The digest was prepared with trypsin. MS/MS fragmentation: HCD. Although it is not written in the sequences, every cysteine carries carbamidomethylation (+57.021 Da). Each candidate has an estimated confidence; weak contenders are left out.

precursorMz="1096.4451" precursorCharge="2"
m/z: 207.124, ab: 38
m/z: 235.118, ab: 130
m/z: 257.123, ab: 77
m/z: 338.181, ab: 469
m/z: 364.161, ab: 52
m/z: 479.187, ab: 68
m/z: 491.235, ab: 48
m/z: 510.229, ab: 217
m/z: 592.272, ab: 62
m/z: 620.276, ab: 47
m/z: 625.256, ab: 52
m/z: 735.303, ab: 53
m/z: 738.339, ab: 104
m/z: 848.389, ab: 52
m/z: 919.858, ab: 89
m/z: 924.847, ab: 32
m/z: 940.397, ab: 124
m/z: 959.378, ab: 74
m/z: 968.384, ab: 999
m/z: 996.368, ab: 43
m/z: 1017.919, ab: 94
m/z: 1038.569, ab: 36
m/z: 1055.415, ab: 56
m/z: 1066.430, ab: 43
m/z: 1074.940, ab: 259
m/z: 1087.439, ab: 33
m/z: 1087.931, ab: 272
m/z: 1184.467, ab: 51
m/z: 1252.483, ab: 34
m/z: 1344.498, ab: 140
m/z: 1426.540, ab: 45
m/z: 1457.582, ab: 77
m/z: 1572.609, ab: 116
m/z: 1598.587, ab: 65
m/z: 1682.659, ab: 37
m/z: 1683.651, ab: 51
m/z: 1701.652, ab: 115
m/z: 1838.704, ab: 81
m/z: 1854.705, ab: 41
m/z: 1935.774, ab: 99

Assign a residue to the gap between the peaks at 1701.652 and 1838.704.
The residue matching the gap of 137.052 is histidine (H), residue mass 137.059.

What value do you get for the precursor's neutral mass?
Multiplying (m/z − 1.00728) by 2 gives a neutral mass of 2190.876 Da.

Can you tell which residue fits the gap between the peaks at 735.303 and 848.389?
The step is 113.086; leucine or isoleucine (L/I) has residue mass 113.084 and matches it.

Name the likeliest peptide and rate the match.
[Carbamyl]-NVPHEDICEDSDIDGDYR [99%]

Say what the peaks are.
207.12 = int PH-CO; 235.12 = int PH; 257.12 = b2; 338.18 = y2; 364.16 = int PHE; 479.19 = int PHED; 491.24 = b4; 510.23 = y4; 592.27 = int PHEDI; 620.28 = b5; 625.26 = y5; 735.30 = b6; 738.34 = y6; 848.39 = b7; 919.86 = y15 2+; 940.40 = y8; 959.38 = y16-H2O 2+; 968.38 = y16 2+; 1017.92 = y17 2+; 1055.42 = y9; 1087.44 = precursor-H2O 2+; 1087.93 = precursor-NH3 2+; 1184.47 = y10; 1252.48 = b10; 1344.50 = y11; 1457.58 = y12; 1572.61 = y13; 1682.66 = b14; 1683.65 = y14-H2O; 1701.65 = y14; 1838.70 = y15; 1854.71 = b16; 1935.77 = y16

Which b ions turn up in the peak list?
b2, b4, b5, b6, b7, b10, b14 and b16.

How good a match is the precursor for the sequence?
The m/z should be 1096.4453 in theory, so the error is -0.2 ppm.

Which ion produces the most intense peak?
mz=968.384; ion=y16 2+; description=the last 16 residues (PHEDICEDSDIDGDYR), charge 2+